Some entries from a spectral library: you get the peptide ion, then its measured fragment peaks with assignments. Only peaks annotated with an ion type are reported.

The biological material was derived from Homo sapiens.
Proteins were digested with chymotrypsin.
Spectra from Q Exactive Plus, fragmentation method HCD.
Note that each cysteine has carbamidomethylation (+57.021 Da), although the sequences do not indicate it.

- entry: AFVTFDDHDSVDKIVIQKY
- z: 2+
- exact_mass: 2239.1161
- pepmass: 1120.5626
> 120.0806=19 <immonium F>
> 191.1173=36 <a2>
> 201.1227=13 <internal VT>
> 219.1121=83 <b2>
> 242.1491=43 <internal IQ>
> 257.1599=29 <internal QK>
> 310.1751=100 <y2>
> 318.1801=33 <b3>
> 341.2174=14 <internal VIQ>
> 370.2441=14 <internal IQK>
> 401.2174=19 <b4-H2O>
> 419.2278=26 <b4>
> 420.2236=49 <y3-H2O>
> 421.2066=51 <y3-NH3>
> 438.2330=44 <y3>
> 551.3173=48 <y4>
> 650.3856=35 <y5>
> 795.8721=21 <b14(2+)>
> 796.3695=22 <b14(2+) iso1>
> 845.4067=15 <b15(2+)>
> 845.9076=19 <b15(2+) iso1>
> 891.5641=19 <y7>
> 933.4074=13 <b8>
> 961.9758=13 <y16(2+)>
> 1030.0283=21 <b18(2+)>
> 1030.5310=32 <b18(2+) iso1>
> 1048.4335=26 <b9>
> 1111.5598=14 <prec-H2O(2+)>
> 1112.0570=26 <prec-NH3(2+)>
> 1234.5365=16 <b11>
> 1349.5624=34 <b12>
> 1444.7784=13 <y12>
> 1477.6582=15 <b13>
> 1572.7312=18 <b14-H2O>
> 1689.8114=29 <b15>
> 1802.8933=26 <b16>
//
Match confidence: 99%

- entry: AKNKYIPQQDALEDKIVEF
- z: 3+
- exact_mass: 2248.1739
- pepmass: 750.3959
> 101.0712=24 <immonium Q>
> 120.0808=56 <immonium F>
> 136.0754=25 <immonium Y>
> 166.0860=67 <y1>
> 200.1390=23 <b2>
> 201.1232=16 <internal VE-CO>
> 226.1183=49 <internal PQ>
> 229.1179=34 <internal VE>
> 243.1461=19 <internal KN>
> 277.1176=93 <y2-H2O>
> 469.2016=27 <internal PQQD>
> 472.2736=16 <b8(2+)>
> 593.8122=22 <b10(2+)>
> 605.3383=16 <b5>
> 629.3306=22 <b11(2+)>
> 718.4235=100 <b6>
> 766.3798=21 <y13(2+)>
> 879.4428=20 <y7>
> 928.4946=18 <b16(2+)>
> 978.0300=16 <b17(2+)>
> 978.5267=22 <b17(2+) iso1>
> 992.5322=16 <y8>
//
Match confidence: 99%

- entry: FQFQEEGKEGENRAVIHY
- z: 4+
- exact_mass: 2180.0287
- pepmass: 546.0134
> 101.0712=4 <immonium Q>
> 110.0714=32 <immonium H>
> 120.0808=100 <immonium F>
> 136.0754=13 <immonium Y>
> 182.0807=9 <y1>
> 259.1077=10 <b2-NH3>
> 276.1334=22 <b2>
> 319.1394=11 <y2>
> 436.7389=3 <y7(2+)>
> 529.7716=3 <y9(2+)>
> 594.2939=5 <y10(2+)>
> 635.9711=15 <y16(3+)>
> 686.8546=5 <y12(2+)>
> 751.3699=6 <y13(2+)>
> 806.8899=3 <y14-H2O(2+)>
> 815.8934=12 <y14(2+)>
> 871.4161=3 <y15-NH3(2+)>
//
Match confidence: 99%

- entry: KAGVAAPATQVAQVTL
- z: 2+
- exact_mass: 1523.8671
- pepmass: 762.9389
> 101.0711=24 <immonium Q>
> 200.1025=31 <internal AQ>
> 200.1387=19 <b2>
> 201.1231=36 <internal VT>
> 228.1333=23 <internal QV>
> 233.1491=49 <y2>
> 299.1707=37 <internal QVA>
> 329.1808=15 <internal TQV>
> 398.2000=17 <internal PATQ>
> 427.2703=18 <b5>
> 439.2474=31 <b10-H2O(2+)>
> 448.2524=34 <b10(2+)>
> 497.2715=26 <internal PATQV>
> 497.7871=61 <b11(2+)>
> 498.3000=100 <b6>
> 533.3073=30 <b12(2+)>
> 568.3070=26 <internal PATQVA>
> 597.3344=15 <b13(2+)>
> 646.8719=21 <b14(2+)>
> 697.3900=16 <b15(2+)>
> 767.4332=17 <b9>
> 895.4979=64 <b10>
> 994.5648=43 <b11>
> 1065.6003=47 <b12>
> 1193.6636=34 <b13>
//
Match confidence: 99%